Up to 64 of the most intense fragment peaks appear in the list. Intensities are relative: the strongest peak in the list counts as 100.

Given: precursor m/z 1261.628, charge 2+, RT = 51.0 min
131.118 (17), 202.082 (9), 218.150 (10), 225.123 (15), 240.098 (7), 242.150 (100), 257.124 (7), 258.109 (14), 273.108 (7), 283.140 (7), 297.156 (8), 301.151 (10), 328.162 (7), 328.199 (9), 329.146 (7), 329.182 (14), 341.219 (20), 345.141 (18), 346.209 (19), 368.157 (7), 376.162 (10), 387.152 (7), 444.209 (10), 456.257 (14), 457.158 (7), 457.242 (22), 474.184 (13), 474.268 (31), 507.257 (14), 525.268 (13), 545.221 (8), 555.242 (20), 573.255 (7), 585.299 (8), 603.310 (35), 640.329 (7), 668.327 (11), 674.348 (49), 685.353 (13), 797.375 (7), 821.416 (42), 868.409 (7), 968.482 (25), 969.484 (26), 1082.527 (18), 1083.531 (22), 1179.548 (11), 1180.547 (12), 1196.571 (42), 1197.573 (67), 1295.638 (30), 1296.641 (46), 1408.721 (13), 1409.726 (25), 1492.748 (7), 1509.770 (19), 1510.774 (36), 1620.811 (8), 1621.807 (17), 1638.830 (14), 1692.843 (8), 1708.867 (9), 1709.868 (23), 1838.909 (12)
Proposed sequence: LQVSNE(me)EAQTLVNNFFAEQQAK (good, 90%)
PTMs: methylation on E6
Theoretical neutral mass: 2521.2449 Da
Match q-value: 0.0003
Neutral mass: 2521.241 Da
Fragment assignments: 218.150 = y2 | 346.209 = y3 | 474.268 = y4 | 603.310 = y5 | 674.348 = y6 | 821.416 = y7 | 968.482 = y8 | 1082.527 = y9 | 1196.571 = y10 | 1295.638 = y11 | 1408.721 = y12 | 1509.770 = y13 | 1708.867 = y15 | 242.150 = b2 | 341.219 = b3 | 685.353 = b6 | 328.199 = y3-H2O | 329.182 = y3-NH3 | 456.257 = y4-H2O | 457.242 = y4-NH3 | 585.299 = y5-H2O | 1179.548 = y10-NH3 | 1492.748 = y13-NH3 | 1620.811 = y14-NH3 | 225.123 = b2-NH3 | 525.268 = b5-NH3 | 668.327 = b6-NH3 | 797.375 = b7-NH3 | 868.409 = b8-NH3 | 202.082 = internal SN | 240.098 = internal NE(me)-H2O | 257.124 = internal QQ | 258.109 = internal NE(me) | 273.108 = internal E(me)E | 283.140 = internal VSN-H2O | 301.151 = internal VSN | 328.162 = internal VNN | 329.146 = internal EAQ | 345.141 = internal SNE(me) | 376.162 = internal NNF | 387.152 = internal NE(me)E | 444.209 = internal VSNE(me) | 474.184 = internal SNE(me)E | 969.484 = y8 isotope | 1083.531 = y9 isotope | 1180.547 = y10-NH3 isotope | 1296.641 = y11 isotope

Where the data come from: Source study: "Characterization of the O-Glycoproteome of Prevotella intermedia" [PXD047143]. The sample under study is from Prevotella intermedia ATCC 25611 = DSM 20706. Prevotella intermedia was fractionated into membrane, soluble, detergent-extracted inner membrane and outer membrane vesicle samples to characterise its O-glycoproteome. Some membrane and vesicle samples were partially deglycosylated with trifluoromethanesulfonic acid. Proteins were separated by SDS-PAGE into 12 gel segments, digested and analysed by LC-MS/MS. Sample conditions: strain: ATCC 25611. Cleavage enzyme: trypsin. Instrument used: Orbitrap Fusion Lumos. Fragmentation used: HCD.